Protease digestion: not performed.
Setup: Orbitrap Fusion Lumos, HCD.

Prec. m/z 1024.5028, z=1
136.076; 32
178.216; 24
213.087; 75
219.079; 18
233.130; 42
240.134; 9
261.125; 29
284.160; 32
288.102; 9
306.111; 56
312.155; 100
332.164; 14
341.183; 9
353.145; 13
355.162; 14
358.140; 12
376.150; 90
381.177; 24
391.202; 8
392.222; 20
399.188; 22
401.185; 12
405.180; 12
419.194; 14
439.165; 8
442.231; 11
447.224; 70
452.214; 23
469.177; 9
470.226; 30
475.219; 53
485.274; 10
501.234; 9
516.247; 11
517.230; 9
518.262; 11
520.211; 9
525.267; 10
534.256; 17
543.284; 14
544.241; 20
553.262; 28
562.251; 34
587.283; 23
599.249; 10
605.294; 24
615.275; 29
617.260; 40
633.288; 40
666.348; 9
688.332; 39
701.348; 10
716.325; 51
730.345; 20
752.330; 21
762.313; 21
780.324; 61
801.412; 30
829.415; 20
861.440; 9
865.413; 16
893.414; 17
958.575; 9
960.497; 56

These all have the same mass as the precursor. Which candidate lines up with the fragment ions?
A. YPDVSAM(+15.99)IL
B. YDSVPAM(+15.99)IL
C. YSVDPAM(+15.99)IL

A: YPDVSAM(+15.99)IL.

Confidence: confident
Annotated peaks: 392.222 is y(3), 861.440 is y(8), 261.125 is b(2), 376.150 is b(3), 475.219 is b(4), 562.251 is b(5), 633.288 is b(6), 780.324 is b(7), 893.414 is b(8), 544.241 is b(5)-H2O, 615.275 is b(6)-H2O, 716.325 is b(7)-CH4SO, 762.313 is b(7)-H2O, 829.415 is b(8)-CH4SO, 233.130 is a(2), 447.224 is a(4), 534.256 is a(5), 605.294 is a(6), 752.330 is a(7), 865.413 is a(8), 288.102 is internal-SAM(+15.99)-H2O, 306.111 is internal-SAM(+15.99), 312.155 is internal-PDV, 332.164 is internal-AM(+15.99)I, 399.188 is internal-PDVS, 405.180 is internal-VSAM(+15.99), 419.194 is internal-SAM(+15.99)I, 470.226 is internal-PDVSA, 617.260 is internal-PDVSAM(+15.99), 136.076 is immonium Y